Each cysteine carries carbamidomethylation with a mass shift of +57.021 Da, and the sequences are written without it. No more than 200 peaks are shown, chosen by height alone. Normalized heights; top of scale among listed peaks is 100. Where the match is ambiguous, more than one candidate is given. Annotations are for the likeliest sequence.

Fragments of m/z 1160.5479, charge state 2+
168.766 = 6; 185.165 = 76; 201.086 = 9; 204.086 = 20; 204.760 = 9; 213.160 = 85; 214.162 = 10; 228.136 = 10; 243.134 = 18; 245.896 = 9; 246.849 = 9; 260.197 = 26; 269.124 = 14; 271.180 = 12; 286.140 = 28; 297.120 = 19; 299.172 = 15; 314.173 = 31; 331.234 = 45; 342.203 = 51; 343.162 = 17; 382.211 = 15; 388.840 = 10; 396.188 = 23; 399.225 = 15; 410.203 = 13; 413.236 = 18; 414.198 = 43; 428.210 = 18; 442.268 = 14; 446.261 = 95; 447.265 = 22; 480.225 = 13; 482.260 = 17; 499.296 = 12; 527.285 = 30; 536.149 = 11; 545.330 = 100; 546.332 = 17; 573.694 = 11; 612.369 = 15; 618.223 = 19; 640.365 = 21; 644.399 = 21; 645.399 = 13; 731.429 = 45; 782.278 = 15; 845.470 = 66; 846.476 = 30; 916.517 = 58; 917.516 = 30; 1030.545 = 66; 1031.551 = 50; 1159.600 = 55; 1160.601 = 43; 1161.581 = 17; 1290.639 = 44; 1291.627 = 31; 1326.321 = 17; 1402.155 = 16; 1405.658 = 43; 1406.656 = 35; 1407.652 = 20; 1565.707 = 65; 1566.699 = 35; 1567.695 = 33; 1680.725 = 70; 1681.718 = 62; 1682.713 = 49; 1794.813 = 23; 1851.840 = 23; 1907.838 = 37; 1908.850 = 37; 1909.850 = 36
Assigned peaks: 185.165 a2, 201.086 internal-EA, 213.160 b2, 214.162 b2 13C, 228.136 internal-GGL, 243.134 internal-LE, 260.197 y2, 286.140 internal-GLD, 299.172 internal-AGGL, 314.173 internal-LEA, 331.234 y3, 342.203 b3, 343.162 internal-GGLD, 399.225 internal-VDAL, 413.236 b4, 446.261 y4, 447.265 y4 13C, 527.285 b6, 536.149 internal-CDME, 545.330 y5, 546.332 y5 13C, 612.369 a7, 640.365 b7, 644.399 y6, 645.399 y6 13C, 731.429 y7, 845.470 y8, 846.476 y8 13C, 916.517 y9, 917.516 y9 13C, 1030.545 y10, 1031.551 y10 13C, 1290.639 y12, 1405.658 y13, 1406.656 y13 13C, 1407.652 y13 13C2, 1565.707 y14, 1566.699 y14 13C, 1567.695 y14 13C2, 1680.725 y15, 1681.718 y15 13C, 1682.713 y15 13C2, 1907.838 y18, 1908.850 y18 13C, 1909.850 y18 13C2
Best match: VLEAGGLDCDMENANSVVDALK
P(correct): 99%
Elemental formula: C95H158N26O37S2
Error: +3.9 ppm
Share of listed intensity explained: 76%
Bonds covered: 17 of 21
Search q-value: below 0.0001
Neutral mass: 2319.081 Da

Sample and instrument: Cleaved with trypsin. Fragmentation used: HCD.